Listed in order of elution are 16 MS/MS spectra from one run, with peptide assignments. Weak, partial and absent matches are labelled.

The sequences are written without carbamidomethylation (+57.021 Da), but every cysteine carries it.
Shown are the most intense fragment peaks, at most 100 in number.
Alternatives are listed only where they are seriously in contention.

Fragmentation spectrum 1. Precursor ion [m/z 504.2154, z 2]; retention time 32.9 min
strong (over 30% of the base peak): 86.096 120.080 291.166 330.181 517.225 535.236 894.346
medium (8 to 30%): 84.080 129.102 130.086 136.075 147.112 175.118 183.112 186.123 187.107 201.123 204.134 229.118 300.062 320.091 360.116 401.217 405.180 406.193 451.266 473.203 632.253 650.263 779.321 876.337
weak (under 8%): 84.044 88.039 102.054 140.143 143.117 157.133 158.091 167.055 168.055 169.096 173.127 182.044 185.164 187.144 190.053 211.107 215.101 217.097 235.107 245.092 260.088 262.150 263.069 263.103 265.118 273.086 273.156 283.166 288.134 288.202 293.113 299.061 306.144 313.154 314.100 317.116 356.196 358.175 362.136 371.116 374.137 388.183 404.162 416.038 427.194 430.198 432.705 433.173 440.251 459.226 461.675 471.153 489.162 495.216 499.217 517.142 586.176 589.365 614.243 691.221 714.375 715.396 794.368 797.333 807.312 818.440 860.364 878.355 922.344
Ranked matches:
1. LD(-18.01)FDEDSGK, 75%
2. LDFD(-18.01)EDSGK, 10%
Too few site-determining ions to place the modification firmly.
Peak assignments under the best match:
- 147.11: y1
- 204.13: y2
- 291.17: y3
- 406.19: y4
- 535.24: y5
- 650.26: y6
- 797.33: y7
- 894.35: y8
- 211.11: b2
- 358.18: b3
- 473.20: b4
- 129.10: y1-H2O
- 130.09: y1-NH3
- 186.12: y2-H2O
- 187.11: y2-NH3
- 273.16: y3-H2O
- 388.18: y4-H2O
- 517.23: y5-H2O
- 632.25: y6-H2O
- 779.32: y7-H2O
- 876.34: y8-H2O
- 183.11: a2
- 330.18: a3
- 495.22: precursor-H2O++
- 217.10: int. D(-18.01)F-CO
- 235.11: int. FD-CO
- 245.09: int. D(-18.01)F
- 260.09: int. DSG
- 263.10: int. FD
- 360.12: int. D(-18.01)FD
- 489.16: int. D(-18.01)FDE
- 84.04: imm E-H2O
- 84.08: imm K-NH3
- 86.10: imm L/I
- 88.04: imm D
- 102.05: imm E
- 120.08: imm F

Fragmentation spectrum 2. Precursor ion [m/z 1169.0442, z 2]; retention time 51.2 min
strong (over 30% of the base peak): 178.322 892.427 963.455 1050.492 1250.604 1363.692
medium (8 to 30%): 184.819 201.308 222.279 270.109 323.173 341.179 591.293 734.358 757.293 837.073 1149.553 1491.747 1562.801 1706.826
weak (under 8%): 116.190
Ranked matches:
1. EGTVEDGSAQITVSASAE(+14.02)SDEIK, 85%
Peak assignments:
- 591.29: y5
- 734.36: y6
- 892.43: y8
- 963.46: y9
- 1050.49: y10
- 1149.55: y11
- 1250.60: y12
- 1363.69: y13
- 1491.75: y14
- 1562.80: y15
- 1706.83: y17
- 270.11: b3-H2O
- 757.29: b8-H2O

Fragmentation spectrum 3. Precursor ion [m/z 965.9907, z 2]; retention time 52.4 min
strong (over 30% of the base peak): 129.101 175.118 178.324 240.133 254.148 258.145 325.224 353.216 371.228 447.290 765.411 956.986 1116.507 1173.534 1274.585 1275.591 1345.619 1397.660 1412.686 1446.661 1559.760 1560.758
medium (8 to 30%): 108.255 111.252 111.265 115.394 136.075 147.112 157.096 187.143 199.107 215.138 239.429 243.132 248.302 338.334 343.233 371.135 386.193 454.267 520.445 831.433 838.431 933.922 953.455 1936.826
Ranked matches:
1. VGTIITATGYDEFDATKK isolated at M+1, 99%
Peak assignments:
- 147.11: y1
- 447.29: y4
- 838.43: y7
- 953.46: y8
- 1116.51: y9
- 1173.53: y10
- 1274.59: y11
- 1345.62: y12
- 1446.66: y13
- 1559.76: y14
- 157.10: b2
- 258.15: b3
- 371.23: b4
- 240.13: b3-H2O
- 353.22: b4-H2O
- 129.10: a2
- 343.23: a4
- 956.99: precursor-NH3++
- 187.14: int. TI-CO
- 215.14: int. TI
- 136.08: imm Y
- 1275.59: y11 iso1
- 1560.76: y14 iso1

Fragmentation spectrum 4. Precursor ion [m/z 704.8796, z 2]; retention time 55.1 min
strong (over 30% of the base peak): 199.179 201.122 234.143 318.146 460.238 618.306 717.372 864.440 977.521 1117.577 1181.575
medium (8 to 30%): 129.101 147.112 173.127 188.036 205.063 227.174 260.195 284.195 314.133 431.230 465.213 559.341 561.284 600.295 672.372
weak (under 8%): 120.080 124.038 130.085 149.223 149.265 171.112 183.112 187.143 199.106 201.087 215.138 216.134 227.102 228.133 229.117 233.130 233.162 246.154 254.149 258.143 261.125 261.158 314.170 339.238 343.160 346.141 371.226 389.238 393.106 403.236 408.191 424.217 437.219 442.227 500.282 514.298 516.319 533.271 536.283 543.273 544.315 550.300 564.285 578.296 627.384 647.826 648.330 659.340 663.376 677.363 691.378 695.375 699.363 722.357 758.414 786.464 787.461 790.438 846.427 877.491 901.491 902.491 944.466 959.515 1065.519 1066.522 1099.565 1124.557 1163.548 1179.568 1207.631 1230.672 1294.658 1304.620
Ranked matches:
1. IIGM(+15.99)LFVGTPESK isolated at M+1, 99%
Peak assignments:
- 147.11: y1
- 234.14: y2
- 460.24: y4
- 561.28: y5
- 618.31: y6
- 717.37: y7
- 864.44: y8
- 977.52: y9
- 1124.56: y10
- 1181.58: y11
- 1294.66: y12
- 647.83: y12++
- 227.17: b2
- 284.20: b3
- 431.23: b4
- 544.32: b5
- 691.38: b6
- 790.44: b7
- 129.10: y1-H2O
- 130.09: y1-NH3
- 216.13: y2-H2O
- 442.23: y4-H2O
- 543.27: y5-H2O
- 600.30: y6-H2O
- 699.36: y7-H2O
- 846.43: y8-H2O
- 959.52: y9-H2O
- 1117.58: y11-CH4SO
- 627.38: b6-CH4SO
- 199.18: a2
- 403.24: a4
- 516.32: a5
- 695.38: precursor-H2O++
- 171.11: int. IG
- 199.11: int. TP
- 205.06: int. GM(+15.99)
- 227.10: int. PE
- 233.13: int. M(+15.99)L-CO
- 233.16: int. LF-CO
- 258.14: int. VGT
- 261.13: int. M(+15.99)L
- 261.16: int. LF
- 314.13: int. PES
- 318.15: int. IGM(+15.99)
- 408.19: int. M(+15.99)LF
- 465.21: int. GM(+15.99)LF
- 120.08: imm F
- 648.33: y12++ iso1

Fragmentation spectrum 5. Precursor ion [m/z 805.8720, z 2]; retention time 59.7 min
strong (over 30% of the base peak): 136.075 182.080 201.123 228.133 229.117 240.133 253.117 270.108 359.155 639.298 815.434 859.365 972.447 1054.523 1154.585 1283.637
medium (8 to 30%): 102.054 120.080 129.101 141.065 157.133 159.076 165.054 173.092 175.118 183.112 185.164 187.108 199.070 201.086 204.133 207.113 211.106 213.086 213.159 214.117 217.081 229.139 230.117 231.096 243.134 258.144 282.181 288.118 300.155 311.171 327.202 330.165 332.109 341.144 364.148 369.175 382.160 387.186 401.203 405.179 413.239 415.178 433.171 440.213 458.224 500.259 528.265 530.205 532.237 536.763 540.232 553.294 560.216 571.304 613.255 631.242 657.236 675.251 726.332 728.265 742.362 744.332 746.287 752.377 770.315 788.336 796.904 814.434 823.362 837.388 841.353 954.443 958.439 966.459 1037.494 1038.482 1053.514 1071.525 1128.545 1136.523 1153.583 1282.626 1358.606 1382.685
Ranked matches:
1. LDTDDDLAIVGTEAY, 99%
Peak assignments:
- 182.08: y1
- 253.12: y2
- 382.16: y3
- 540.23: y5
- 639.30: y6
- 752.38: y7
- 229.12: b2
- 330.17: b3
- 560.22: b5
- 675.25: b6
- 788.34: b7
- 859.37: b8
- 972.45: b9
- 1071.53: b10
- 1128.55: b11
- 1358.61: b13
- 364.15: y3-H2O
- 211.11: b2-H2O
- 657.24: b6-H2O
- 770.32: b7-H2O
- 841.35: b8-H2O
- 954.44: b9-H2O
- 1053.51: b10-H2O
- 201.12: a2
- 240.13: int. VGT-H2O
- 258.14: int. VGT
- 270.11: int. GTE-H2O
- 288.12: int. GTE
- 300.16: int. DLA
- 332.11: int. DTD
- 359.16: int. GTEA
- 387.19: int. VGTE
- 413.24: int. DLAI
- 415.18: int. DDLA
- 102.05: imm E
- 136.08: imm Y
- 1054.52: b10-H2O iso1

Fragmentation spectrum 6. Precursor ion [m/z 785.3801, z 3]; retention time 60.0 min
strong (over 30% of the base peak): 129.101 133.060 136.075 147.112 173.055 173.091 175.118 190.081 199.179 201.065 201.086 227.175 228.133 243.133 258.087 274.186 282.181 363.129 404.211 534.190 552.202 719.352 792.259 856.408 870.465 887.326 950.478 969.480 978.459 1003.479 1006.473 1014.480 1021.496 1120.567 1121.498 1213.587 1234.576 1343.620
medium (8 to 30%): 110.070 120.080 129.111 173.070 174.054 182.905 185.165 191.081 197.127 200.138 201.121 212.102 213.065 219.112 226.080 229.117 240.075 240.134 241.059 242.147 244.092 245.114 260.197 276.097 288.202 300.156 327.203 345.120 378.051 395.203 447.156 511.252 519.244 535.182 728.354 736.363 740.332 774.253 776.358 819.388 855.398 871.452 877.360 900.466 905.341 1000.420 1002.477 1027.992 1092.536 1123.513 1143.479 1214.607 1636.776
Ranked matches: not identified

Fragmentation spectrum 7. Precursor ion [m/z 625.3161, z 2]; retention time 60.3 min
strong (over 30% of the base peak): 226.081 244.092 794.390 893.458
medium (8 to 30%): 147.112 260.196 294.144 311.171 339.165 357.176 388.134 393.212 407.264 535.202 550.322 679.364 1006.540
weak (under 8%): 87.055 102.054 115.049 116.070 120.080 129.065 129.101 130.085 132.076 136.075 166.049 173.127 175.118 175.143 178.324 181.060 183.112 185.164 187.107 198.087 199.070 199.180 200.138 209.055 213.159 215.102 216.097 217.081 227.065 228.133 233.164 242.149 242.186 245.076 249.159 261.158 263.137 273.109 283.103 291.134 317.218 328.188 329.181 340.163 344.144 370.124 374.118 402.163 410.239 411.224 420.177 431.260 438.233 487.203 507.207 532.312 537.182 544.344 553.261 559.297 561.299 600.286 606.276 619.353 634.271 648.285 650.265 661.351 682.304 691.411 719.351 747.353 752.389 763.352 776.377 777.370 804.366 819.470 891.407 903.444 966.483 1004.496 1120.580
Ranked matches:
1. ENLVDEE(+14.02)FIK, 90%
Peak assignments:
- 147.11: y1
- 260.20: y2
- 407.26: y3
- 550.32: y4
- 679.36: y5
- 794.39: y6
- 893.46: y7
- 1006.54: y8
- 1120.58: y9
- 244.09: b2
- 357.18: b3
- 129.10: y1-H2O
- 130.09: y1-NH3
- 242.19: y2-H2O
- 532.31: y4-H2O
- 661.35: y5-H2O
- 776.38: y6-H2O
- 777.37: y6-NH3
- 226.08: b2-H2O
- 227.07: b2-NH3
- 339.17: b3-H2O
- 438.23: b4-H2O
- 553.26: b5-H2O
- 682.30: b6-H2O
- 102.05: a1
- 216.10: a2
- 329.18: a3
- 185.16: int. LV-CO
- 187.11: int. VD-CO
- 200.14: int. NL-CO
- 213.16: int. LV
- 215.10: int. VD
- 217.08: int. DE-CO
- 228.13: int. NL
- 233.16: int. FI-CO
- 245.08: int. DE
- 261.16: int. FI
- 263.14: int. E(+14.02)F-CO
- 273.11: int. EE(+14.02)
- 291.13: int. E(+14.02)F
- 328.19: int. LVD
- 344.14: int. VDE
- 370.12: int. DEE(+14.02)-H2O
- 388.13: int. DEE(+14.02)
- 402.16: int. EE(+14.02)F-H2O
- 420.18: int. EE(+14.02)F
- 487.20: int. VDEE(+14.02)
- 535.20: int. DEE(+14.02)F
- 87.06: imm N
- 120.08: imm F

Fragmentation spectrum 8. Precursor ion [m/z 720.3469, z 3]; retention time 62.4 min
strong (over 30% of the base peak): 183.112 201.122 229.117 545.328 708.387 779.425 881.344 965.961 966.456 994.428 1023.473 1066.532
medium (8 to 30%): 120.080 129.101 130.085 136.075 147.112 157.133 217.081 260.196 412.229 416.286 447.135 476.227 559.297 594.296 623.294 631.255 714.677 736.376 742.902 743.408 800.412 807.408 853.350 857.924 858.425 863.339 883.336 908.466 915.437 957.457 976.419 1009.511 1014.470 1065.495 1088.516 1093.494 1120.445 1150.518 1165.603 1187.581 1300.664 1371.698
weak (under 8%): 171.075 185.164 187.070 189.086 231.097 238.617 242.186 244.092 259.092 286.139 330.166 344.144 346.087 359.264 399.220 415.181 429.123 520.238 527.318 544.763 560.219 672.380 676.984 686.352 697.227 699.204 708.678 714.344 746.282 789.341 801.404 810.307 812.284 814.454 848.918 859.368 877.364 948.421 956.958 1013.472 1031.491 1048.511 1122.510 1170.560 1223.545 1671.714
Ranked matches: unknown

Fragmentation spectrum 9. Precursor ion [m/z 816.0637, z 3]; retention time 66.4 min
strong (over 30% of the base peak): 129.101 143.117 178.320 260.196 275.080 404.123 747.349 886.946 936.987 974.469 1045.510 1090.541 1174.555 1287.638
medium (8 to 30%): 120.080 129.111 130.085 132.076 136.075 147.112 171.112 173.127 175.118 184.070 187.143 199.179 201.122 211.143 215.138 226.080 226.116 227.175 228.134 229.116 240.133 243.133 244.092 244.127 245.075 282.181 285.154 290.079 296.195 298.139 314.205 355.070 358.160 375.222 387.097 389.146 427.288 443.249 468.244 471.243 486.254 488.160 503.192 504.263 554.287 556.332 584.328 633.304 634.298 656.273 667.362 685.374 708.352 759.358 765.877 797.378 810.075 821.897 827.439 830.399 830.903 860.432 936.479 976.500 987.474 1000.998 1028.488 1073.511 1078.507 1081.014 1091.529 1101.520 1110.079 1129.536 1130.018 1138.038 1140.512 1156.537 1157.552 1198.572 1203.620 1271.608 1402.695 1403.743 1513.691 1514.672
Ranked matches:
1. GINCEVLEDKIEANLNEEDIK isolated at M+1, 99%
Peak assignments:
- 147.11: y1
- 260.20: y2
- 375.22: y3
- 504.26: y4
- 633.30: y5
- 747.35: y6
- 860.43: y7
- 974.47: y8
- 1045.51: y9
- 1174.56: y10
- 1287.64: y11
- 765.88: y13++
- 830.40: y14++
- 886.95: y15++
- 936.48: y16++
- 1001.00: y17++
- 1081.01: y18++
- 1138.04: y19++
- 171.11: b2
- 285.15: b3
- 129.10: y1-H2O
- 130.09: y1-NH3
- 486.25: y4-H2O
- 1028.49: y9-NH3
- 1156.54: y10-H2O
- 821.90: y14-NH3++
- 656.27: b6-NH3
- 143.12: a2
- 201.12: int. EV-CO
- 215.14: int. LE-CO
- 226.08: int. NE-H2O
- 228.13: int. IN
- 229.12: int. EV
- 243.13: int. LE
- 244.09: int. NE
- 244.13: int. DK
- 245.08: int. ED
- 275.08: int. NC
- 290.08: int. CE
- 358.16: int. LED
- 389.15: int. CEV
- 404.12: int. NCE
- 471.24: int. EVLE
- 488.16: int. NEED
- 503.19: int. NCEV
- 830.90: y14++ iso1
- 936.99: y16++ iso1

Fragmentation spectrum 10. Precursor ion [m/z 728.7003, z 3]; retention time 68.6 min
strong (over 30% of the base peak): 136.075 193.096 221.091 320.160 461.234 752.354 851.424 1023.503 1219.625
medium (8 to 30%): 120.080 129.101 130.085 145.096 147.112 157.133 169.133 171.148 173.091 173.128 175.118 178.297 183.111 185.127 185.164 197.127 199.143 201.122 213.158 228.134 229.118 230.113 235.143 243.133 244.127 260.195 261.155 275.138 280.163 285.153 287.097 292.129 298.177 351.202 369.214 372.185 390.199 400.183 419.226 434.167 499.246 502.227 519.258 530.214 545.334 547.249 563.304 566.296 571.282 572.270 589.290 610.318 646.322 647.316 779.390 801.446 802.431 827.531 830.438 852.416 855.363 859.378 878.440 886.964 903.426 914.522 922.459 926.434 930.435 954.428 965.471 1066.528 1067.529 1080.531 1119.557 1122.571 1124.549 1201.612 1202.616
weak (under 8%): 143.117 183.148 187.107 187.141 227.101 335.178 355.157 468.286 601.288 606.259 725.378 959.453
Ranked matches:
1. GYVVFN(+0.98)GNLPVTAVYQAENK, 80%
2. GYVVFNGN(+0.98)LPVTAVYQAENK, 10%
Peak assignments under the best match:
- 147.11: y1
- 261.16: y2
- 390.20: y3
- 461.23: y4
- 589.29: y5
- 752.35: y6
- 851.42: y7
- 922.46: y8
- 1023.50: y9
- 1122.57: y10
- 1219.63: y11
- 610.32: y11++
- 221.09: b2
- 320.16: b3
- 419.23: b4
- 566.30: b5
- 965.47: b9
- 129.10: y1-H2O
- 130.09: y1-NH3
- 244.13: y2-NH3
- 372.19: y3-H2O
- 571.28: y5-H2O
- 572.27: y5-NH3
- 1201.61: y11-H2O
- 193.10: a2
- 145.10: int. TA-CO
- 169.13: int. PV-CO
- 171.15: int. VV-CO
- 173.09: int. TA
- 173.13: int. VT-CO
- 183.11: int. VT-H2O
- 197.13: int. PV
- 199.14: int. VV
- 201.12: int. VT
- 228.13: int. NL
- 280.16: int. PVT-H2O
- 285.15: int. GNL
- 287.10: int. N(+0.98)GN
- 292.13: int. YQ
- 298.18: int. PVT
- 369.21: int. PVTA
- 400.18: int. N(+0.98)GNL
- 434.17: int. FN(+0.98)GN
- 120.08: imm F
- 136.08: imm Y
- 1202.62: y11-H2O iso1

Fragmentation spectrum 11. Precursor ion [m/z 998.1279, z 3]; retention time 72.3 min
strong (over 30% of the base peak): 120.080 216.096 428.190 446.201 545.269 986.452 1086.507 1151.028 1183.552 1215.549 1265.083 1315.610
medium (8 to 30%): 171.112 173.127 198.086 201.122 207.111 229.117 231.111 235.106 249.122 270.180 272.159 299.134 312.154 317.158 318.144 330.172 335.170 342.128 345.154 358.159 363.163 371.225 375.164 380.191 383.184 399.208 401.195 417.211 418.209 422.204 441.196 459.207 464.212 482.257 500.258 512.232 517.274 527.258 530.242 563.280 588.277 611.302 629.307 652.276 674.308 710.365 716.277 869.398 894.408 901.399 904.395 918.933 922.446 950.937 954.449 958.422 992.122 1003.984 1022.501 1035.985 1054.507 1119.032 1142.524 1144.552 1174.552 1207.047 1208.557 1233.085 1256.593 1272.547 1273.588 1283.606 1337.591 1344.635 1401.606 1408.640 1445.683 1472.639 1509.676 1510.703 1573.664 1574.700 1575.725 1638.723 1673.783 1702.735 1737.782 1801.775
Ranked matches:
1. AGSFTVEETVAVVETAEGEKEIMM(+31.99)M(+15.99)QK, 40%
2. AGSFTVEETVAVVETAEGEKEIM(+31.99)MM(+15.99)QK, 25%
Too few site-determining ions to place the modification firmly.
Peak assignments under the best match:
- 422.20: y3
- 716.28: y5
- 1086.51: y8
- 1215.55: y9
- 1272.55: y10
- 1401.61: y11
- 1472.64: y12
- 1573.66: y13
- 1702.74: y14
- 1801.78: y15
- 901.40: y15++
- 950.94: y16++
- 986.45: y17++
- 1035.99: y18++
- 1151.03: y20++
- 1265.08: y22++
- 1315.61: y23++
- 216.10: b3
- 363.16: b4
- 464.21: b5
- 563.28: b6
- 652.28: y5-CH4SO
- 894.41: y7-CH4SO
- 1022.50: y8-CH4SO
- 1208.56: y10-CH4SO
- 1408.64: y12-CH4SO
- 1509.68: y13-CH4SO
- 1638.72: y14-CH4SO
- 869.40: y15-CH4SO++
- 918.93: y16-CH4SO++
- 954.45: y17-CH4SO++
- 1003.98: y18-CH4SO++
- 1119.03: y20-CH4SO++
- 1142.52: y20-NH3++
- 1207.05: y21-NH3++
- 1233.09: y22-CH4SO++
- 1256.59: y22-NH3++
- 1283.61: y23-CH4SO++
- 198.09: b3-H2O
- 345.15: b4-H2O
- 446.20: b5-H2O
- 545.27: b6-H2O
- 674.31: b7-H2O
- 904.40: b9-H2O
- 335.17: a4
- 992.12: precursor-H2O+++
- 171.11: int. VA
- 173.13: int. TV-CO
- 201.12: int. TV
- 207.11: int. SF-CO
- 229.12: int. VE
- 231.11: int. FT-H2O
- 235.11: int. SF
- 249.12: int. FT
- 270.18: int. VAV
- 272.16: int. TVA
- 358.16: int. VEE
- 371.23: int. KEI
- 459.21: int. TVEE
- 120.08: imm F

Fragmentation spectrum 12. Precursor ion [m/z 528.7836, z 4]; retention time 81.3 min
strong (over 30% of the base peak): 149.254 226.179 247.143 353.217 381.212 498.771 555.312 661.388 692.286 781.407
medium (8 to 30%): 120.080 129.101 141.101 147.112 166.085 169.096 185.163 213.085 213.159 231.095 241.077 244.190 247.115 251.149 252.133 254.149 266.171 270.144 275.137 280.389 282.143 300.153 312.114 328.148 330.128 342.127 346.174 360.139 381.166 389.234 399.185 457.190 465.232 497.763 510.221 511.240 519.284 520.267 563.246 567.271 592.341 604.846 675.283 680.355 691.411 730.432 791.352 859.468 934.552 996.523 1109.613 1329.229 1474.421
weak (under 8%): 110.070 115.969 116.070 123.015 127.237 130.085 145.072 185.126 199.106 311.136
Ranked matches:
1. KW(+31.99)TDEVLVLHEVLEIEK, 85%
Peak assignments:
- 147.11: y1
- 389.23: y3
- 730.43: y6
- 859.47: y7
- 996.52: y8
- 498.77: y8++
- 1109.61: y9
- 555.31: y9++
- 604.85: y10++
- 661.39: y11++
- 563.25: b4
- 692.29: b5
- 791.35: b6
- 129.10: y1-H2O
- 130.09: y1-NH3
- 110.07: imm H

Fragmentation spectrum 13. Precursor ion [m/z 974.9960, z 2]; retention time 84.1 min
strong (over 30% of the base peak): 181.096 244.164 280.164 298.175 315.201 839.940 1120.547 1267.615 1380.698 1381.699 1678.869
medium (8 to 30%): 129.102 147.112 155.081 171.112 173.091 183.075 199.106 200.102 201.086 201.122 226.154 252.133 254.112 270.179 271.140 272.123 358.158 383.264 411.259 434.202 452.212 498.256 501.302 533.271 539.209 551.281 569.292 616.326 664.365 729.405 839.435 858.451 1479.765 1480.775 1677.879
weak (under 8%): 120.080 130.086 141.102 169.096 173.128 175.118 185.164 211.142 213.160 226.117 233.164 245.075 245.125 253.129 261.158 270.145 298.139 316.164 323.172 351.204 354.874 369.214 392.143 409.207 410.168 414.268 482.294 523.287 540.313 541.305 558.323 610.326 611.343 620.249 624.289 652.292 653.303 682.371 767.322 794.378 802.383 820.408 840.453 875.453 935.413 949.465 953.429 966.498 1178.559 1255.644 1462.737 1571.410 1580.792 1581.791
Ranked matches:
1. Q(+0.98)AAPTVIFFDEIDSVAPK, 99%
Peak assignments:
- 147.11: y1
- 244.16: y2
- 315.20: y3
- 414.27: y4
- 501.30: y5
- 616.33: y6
- 729.41: y7
- 858.45: y8
- 1120.55: y10
- 1267.62: y11
- 1380.70: y12
- 1479.77: y13
- 839.44: y15++
- 201.09: b2
- 272.12: b3
- 569.29: b6
- 682.37: b7
- 129.10: y1-H2O
- 130.09: y1-NH3
- 226.15: y2-H2O
- 298.18: y3-NH3
- 1462.74: y13-NH3
- 183.08: b2-H2O
- 254.11: b3-H2O
- 452.21: b5-H2O
- 551.28: b6-H2O
- 664.37: b7-H2O
- 173.09: a2
- 141.10: int. AP-CO
- 169.10: int. AP
- 171.11: int. VA
- 173.13: int. TV-CO
- 181.10: int. PT-H2O
- 185.16: int. VI-CO
- 199.11: int. PT
- 201.12: int. TV
- 213.16: int. VI
- 233.16: int. IF-CO
- 245.08: int. DE
- 252.13: int. APT-H2O
- 261.16: int. IF
- 270.15: int. APT
- 358.16: int. DEI
- 369.21: int. APTV
- 392.14: int. FDE
- 410.17: int. FFD
- 411.26: int. PTVI
- 539.21: int. FFDE
- 558.32: int. PTVIF
- 120.08: imm F
- 839.94: y15++ iso1
- 1381.70: y12 iso1
- 1480.78: y13 iso1

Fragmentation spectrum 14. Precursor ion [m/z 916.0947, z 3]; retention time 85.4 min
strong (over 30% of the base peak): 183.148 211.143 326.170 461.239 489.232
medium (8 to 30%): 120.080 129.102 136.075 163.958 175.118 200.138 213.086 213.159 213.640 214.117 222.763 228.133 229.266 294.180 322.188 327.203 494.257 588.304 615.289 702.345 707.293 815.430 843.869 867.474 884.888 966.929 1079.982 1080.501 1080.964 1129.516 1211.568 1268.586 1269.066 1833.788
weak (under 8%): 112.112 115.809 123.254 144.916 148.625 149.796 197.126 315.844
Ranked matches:
1. (+26.02)-IADYVNLVFDDEDDLDKM(+15.99)VAEFK, 40%
Peak assignments:
- 294.18: y2
- 494.26: y4
- 1079.98: y18++
- 1129.52: y19++
- 1268.59: y21++
- 211.14: b2
- 326.17: b3
- 489.23: b4
- 588.30: b5
- 702.35: b6
- 815.43: b7
- 129.10: y1-H2O
- 112.11: a1
- 183.15: a2
- 461.24: a4
- 200.14: int. NL-CO
- 213.16: int. LV
- 214.12: int. VN
- 228.13: int. NL
- 327.20: int. VNL
- 120.08: imm F
- 136.08: imm Y

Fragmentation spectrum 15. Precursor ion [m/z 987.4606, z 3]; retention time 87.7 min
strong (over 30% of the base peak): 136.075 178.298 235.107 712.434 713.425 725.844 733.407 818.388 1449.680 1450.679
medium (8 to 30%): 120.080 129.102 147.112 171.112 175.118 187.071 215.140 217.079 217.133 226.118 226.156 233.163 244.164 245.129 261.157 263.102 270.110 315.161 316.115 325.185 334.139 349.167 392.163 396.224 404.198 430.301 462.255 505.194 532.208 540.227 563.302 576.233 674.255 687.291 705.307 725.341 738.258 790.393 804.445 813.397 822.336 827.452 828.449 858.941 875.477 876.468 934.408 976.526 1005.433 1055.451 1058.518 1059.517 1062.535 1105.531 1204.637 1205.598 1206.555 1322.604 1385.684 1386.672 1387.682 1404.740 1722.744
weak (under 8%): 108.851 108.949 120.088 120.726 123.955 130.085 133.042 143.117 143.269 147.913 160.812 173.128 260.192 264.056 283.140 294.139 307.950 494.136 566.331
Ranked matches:
1. DFASELDGVAVAATYPFM(+15.99)CADPGQGLIK isolated at M+1, 85%
Peak assignments:
- 147.11: y1
- 260.19: y2
- 430.30: y4
- 712.43: y7
- 827.45: y8
- 1058.52: y10
- 1449.68: y13
- 725.34: y13++
- 1205.60: y23++
- 263.10: b2
- 334.14: b3
- 934.41: b9
- 1005.43: b10
- 129.10: y1-H2O
- 130.09: y1-NH3
- 1385.68: y13-CH4SO
- 532.21: b5-H2O
- 235.11: a2
- 283.14: int. PGQ
- 392.16: int. PFM(+15.99)
- 494.14: int. M(+15.99)CAD
- 566.33: int. PGQGLI
- 738.26: int. PFM(+15.99)CAD
- 120.08: imm F
- 133.04: imm C(cam)
- 136.08: imm Y
- 725.84: y13++ iso1
- 828.45: y8 iso1
- 1059.52: y10 iso1
- 1450.68: y13 iso1

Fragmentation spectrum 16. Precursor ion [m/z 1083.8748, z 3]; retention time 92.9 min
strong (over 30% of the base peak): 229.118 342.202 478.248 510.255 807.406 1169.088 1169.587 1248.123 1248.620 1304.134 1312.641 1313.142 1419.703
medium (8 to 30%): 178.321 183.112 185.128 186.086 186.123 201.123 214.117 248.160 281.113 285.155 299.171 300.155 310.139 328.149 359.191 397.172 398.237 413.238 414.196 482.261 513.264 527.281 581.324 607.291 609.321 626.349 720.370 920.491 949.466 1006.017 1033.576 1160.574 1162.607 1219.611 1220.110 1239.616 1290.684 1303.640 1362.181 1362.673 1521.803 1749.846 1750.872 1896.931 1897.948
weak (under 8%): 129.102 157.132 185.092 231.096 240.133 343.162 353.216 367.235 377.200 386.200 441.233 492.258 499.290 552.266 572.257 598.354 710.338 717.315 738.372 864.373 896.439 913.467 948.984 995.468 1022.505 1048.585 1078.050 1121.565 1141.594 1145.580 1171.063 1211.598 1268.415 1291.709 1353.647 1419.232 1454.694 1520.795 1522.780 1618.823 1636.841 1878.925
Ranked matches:
1. LDIANVEGTPSE(+14.02)IFNDTEKELLSIETETK, 85%
Peak assignments:
- 248.16: y2
- 377.20: y3
- 478.25: y4
- 607.29: y5
- 720.37: y6
- 807.41: y7
- 920.49: y8
- 1033.58: y9
- 1162.61: y10
- 1520.80: y13
- 1896.93: y16
- 948.98: y16++
- 1169.09: y20++
- 1219.61: y21++
- 1248.12: y22++
- 1312.64: y23++
- 1362.18: y24++
- 229.12: b2
- 342.20: b3
- 413.24: b4
- 527.28: b5
- 626.35: b6
- 913.47: b9
- 129.10: y1-H2O
- 359.19: y3-H2O
- 1145.58: y10-NH3
- 1878.93: y16-H2O
- 1160.57: y20-NH3++
- 1239.62: y22-NH3++
- 1303.64: y23-H2O++
- 1304.13: y23-NH3++
- 1353.65: y24-NH3++
- 510.26: b5-NH3
- 609.32: b6-NH3
- 738.37: b7-NH3
- 896.44: b9-NH3
- 201.12: a2
- 598.35: a6
- 157.13: int. IA-CO
- 185.09: int. PS
- 185.13: int. IA
- 186.09: int. AN
- 186.12: int. NV-CO
- 214.12: int. NV
- 231.10: int. SE(+14.02)
- 285.16: int. ANV
- 299.17: int. IAN
- 300.16: int. DIA
- 310.14: int. PSE(+14.02)-H2O
- 328.15: int. PSE(+14.02)
- 343.16: int. NVE
- 398.24: int. IANV
- 414.20: int. DIAN
- 441.23: int. PSE(+14.02)I
- 1169.59: y20++ iso1
- 1220.11: y21++ iso1
- 1248.62: y22++ iso1
- 1313.14: y23++ iso1
- 1362.67: y24++ iso1
- 1521.80: y13 iso1
- 1897.95: y16 iso1

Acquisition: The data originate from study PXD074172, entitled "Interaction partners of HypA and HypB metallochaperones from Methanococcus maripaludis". Biological source: Methanococcus maripaludis. Strep-tagged bait proteins purified on Strep-Tactin resin; bait-containing fractions combined and processed (some as gel bands); LC-MS/MS on Orbitrap Fusion Lumos. Experimental condition: material: Strep-Tactin affinity-purified protein complexes. Proteolysis was carried out with trypsin. What were the spectra measured on? Orbitrap Fusion Lumos.